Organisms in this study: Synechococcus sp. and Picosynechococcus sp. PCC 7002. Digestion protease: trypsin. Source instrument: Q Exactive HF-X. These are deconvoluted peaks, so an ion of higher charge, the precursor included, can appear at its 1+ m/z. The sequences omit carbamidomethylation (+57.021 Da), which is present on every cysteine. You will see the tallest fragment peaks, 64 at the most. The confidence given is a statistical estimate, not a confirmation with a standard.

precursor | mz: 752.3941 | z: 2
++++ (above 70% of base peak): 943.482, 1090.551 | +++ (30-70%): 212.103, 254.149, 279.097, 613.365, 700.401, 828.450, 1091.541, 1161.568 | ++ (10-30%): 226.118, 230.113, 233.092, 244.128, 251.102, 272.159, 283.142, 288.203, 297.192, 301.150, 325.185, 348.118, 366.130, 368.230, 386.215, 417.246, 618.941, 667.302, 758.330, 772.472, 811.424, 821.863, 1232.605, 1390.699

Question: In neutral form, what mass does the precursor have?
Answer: 1502.774 Da [(m/z − 1.00728) × 2].

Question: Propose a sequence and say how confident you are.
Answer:
* LGTAAFDQSPVELR: secure

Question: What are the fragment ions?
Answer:
m/z 212.103: internal-GTA-18
m/z 226.118: internal-TAA-18
m/z 230.113: internal-GTA
m/z 244.128: internal-TAA
m/z 254.149: b3-18
m/z 272.159: b3
m/z 288.203: y2
m/z 301.150: internal-GTAA
m/z 325.185: b4-18
m/z 417.246: y3
m/z 613.365: y5
m/z 700.401: y6
m/z 811.424: y7-17
m/z 828.450: y7
m/z 943.482: y8
m/z 1090.551: y9
m/z 1161.568: y10
m/z 1232.605: y11
m/z 1390.699: y13

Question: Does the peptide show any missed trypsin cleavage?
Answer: Count: 0.

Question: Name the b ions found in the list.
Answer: b3.